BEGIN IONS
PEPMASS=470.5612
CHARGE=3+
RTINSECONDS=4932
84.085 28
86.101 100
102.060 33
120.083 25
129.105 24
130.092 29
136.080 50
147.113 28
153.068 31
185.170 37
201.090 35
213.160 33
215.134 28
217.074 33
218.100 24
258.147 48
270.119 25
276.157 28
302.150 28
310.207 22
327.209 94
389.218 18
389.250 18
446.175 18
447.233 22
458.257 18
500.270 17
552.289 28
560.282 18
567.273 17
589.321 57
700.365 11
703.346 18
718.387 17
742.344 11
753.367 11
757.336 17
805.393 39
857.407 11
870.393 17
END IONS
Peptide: IVNMM(ox)SEAEIEK
Confidence: 65%
Other possibilities: IVNM(ox)MSEAEIEK [30%]
Too few site-determining ions to place the modification firmly.
Organism: Helicobacter pylori; Measured neutral mass: 1408.662 Da
Fragment assignments (best match): y1 147.113 | y2 276.157 | y5 589.321 | y7 805.393 | b2 213.160 | y2-18 258.147 | y4-18 500.270

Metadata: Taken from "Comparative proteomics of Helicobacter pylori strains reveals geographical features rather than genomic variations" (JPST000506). For digestion, trypsin was used.